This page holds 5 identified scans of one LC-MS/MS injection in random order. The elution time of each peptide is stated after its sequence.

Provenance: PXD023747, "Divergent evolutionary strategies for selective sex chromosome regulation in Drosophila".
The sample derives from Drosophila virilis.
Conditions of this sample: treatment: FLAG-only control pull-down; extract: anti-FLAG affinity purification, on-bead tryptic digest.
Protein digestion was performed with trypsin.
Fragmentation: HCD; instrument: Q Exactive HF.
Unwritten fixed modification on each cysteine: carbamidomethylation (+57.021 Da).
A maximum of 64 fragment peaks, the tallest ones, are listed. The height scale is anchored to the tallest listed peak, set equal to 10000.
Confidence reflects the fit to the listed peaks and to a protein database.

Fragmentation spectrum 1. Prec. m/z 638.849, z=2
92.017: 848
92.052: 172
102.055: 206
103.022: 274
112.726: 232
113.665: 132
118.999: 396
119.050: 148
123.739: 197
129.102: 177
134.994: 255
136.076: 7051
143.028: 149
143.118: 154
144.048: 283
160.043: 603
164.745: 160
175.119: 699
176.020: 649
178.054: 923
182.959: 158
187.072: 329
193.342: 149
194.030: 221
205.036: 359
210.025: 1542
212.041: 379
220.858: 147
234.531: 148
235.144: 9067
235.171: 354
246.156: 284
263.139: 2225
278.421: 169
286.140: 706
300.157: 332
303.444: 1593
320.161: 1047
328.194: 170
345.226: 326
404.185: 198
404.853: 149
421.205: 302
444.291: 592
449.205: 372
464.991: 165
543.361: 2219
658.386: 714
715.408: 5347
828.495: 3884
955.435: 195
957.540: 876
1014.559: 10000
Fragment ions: 175.12 = y1 +R; 246.16 = y2 +A; 345.23 = y3 +V; 444.29 = y4 +V; 543.36 = y5 +V; 658.39 = y6 +D; 715.41 = y7 +G; 828.50 = y8 +I; 957.54 = y9 +E; 1014.56 = y10 +G; 263.14 = b2 +YV; 320.16 = b3 +G; 449.21 = b4 +E; 328.19 = y3-NH3; 235.14 = a2; 421.21 = a4; 187.07 = internal GE; 286.14 = internal VGE; 300.16 = internal GEI; 102.06 = imm E; 136.08 = imm Y
Rank 1: YVGEIGDVVVAR - 0.99
RT (min): 56.8

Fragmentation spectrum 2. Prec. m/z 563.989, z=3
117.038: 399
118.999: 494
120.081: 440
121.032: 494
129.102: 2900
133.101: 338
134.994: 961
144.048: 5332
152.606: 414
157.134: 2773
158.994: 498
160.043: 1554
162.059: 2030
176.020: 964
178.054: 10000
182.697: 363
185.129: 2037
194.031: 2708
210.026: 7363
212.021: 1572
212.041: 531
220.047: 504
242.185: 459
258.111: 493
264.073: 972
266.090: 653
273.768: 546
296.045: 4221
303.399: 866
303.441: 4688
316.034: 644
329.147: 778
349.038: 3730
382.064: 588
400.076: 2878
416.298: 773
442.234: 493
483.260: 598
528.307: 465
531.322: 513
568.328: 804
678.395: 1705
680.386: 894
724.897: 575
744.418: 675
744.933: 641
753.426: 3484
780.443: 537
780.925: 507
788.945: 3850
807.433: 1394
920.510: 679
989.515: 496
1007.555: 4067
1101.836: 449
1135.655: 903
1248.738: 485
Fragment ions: 416.30 = y3 +RLK; 531.32 = y4 +D; 678.40 = y5 +F; 807.43 = y6 +E; 920.51 = y7 +I; 1007.56 = y8 +S; 1135.66 = y9 +K; 568.33 = y9^2+; 1248.74 = y10 +L; 753.43 = y12^2+ +EQ; 788.95 = y13^2+ +A; 185.13 = b2 +IA; 442.23 = b4 +EQ; 129.10 = y1-H2O; 242.19 = y2-H2O; 680.39 = y11-NH3^2+; 744.42 = y12-H2O^2+; 157.13 = a2; 329.15 = internal AEQ; 120.08 = imm F
Rank 1: IAEQLKSIEFDRLK - 0.99
RT (min): 56.2

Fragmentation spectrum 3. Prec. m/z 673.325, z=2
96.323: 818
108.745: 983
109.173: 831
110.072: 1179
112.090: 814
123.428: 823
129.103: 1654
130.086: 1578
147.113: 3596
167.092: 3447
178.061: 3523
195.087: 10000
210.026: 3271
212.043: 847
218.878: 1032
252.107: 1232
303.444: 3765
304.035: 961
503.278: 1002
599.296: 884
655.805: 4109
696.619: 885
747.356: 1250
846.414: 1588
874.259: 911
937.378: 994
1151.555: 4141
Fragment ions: 147.11 = y1 +K; 503.28 = y4 +ENI; 747.36 = y6 +ED; 846.41 = y7 +V; 1151.56 = y10 +GTF; 195.09 = b2 +GH; 252.11 = b3 +G; 599.30 = b6 +TFV; 129.10 = y1-H2O; 130.09 = y1-NH3; 167.09 = a2; 110.07 = imm H
Rank 1: GHGTFVEDENIK - 0.99
RT (min): 46.2

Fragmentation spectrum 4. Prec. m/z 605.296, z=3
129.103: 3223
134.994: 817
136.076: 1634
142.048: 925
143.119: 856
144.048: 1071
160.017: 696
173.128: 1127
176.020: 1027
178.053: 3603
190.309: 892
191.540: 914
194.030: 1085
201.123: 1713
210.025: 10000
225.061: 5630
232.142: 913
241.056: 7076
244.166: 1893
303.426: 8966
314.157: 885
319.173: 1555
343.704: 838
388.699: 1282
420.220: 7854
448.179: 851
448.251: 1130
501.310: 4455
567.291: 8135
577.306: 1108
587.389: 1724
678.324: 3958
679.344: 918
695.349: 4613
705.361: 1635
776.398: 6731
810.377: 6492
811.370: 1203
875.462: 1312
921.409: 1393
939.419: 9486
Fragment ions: 232.14 = y2 +GR; 319.17 = y3 +S; 420.22 = y4 +T; 567.29 = y5 +F; 695.35 = y6 +Q; 810.38 = y7 +D; 939.42 = y8 +E; 448.25 = b4; 577.31 = b5 +E; 705.36 = b6 +Q; 776.40 = b7 +A; 388.70 = b7^2+; 875.46 = b8 +V; 678.32 = y6-NH3; 921.41 = y8-H2O; 811.37 = b15-H2O^2+; 136.08 = imm Y
Rank 1: YGKVEQAVEDQFTSGR - 0.99
RT (min): 53.9

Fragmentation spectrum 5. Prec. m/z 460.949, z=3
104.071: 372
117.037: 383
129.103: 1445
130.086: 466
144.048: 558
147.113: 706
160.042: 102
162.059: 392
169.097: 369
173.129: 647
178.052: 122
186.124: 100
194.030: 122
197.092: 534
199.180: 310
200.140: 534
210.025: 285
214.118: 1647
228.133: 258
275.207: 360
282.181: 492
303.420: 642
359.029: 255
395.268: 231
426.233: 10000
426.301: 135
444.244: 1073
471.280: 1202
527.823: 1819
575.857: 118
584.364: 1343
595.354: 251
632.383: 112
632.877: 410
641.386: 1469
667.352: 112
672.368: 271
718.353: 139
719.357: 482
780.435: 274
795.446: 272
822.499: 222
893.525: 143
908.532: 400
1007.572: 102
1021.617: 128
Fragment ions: 147.11 = y1 +K; 275.21 = y2 +K; 672.37 = y6; 471.28 = y8^2+ +IR; 527.82 = y9^2+ +L; 584.36 = y10^2+ +I; 641.39 = y11^2+ +N; 214.12 = b2 +VN; 129.10 = y1-H2O; 130.09 = y1-NH3; 632.38 = y11-H2O^2+; 632.88 = y11-NH3^2+; 197.09 = b2-NH3; 186.12 = a2
Rank 1: VNILIRPDGQKK - 0.99
RT (min): 46.8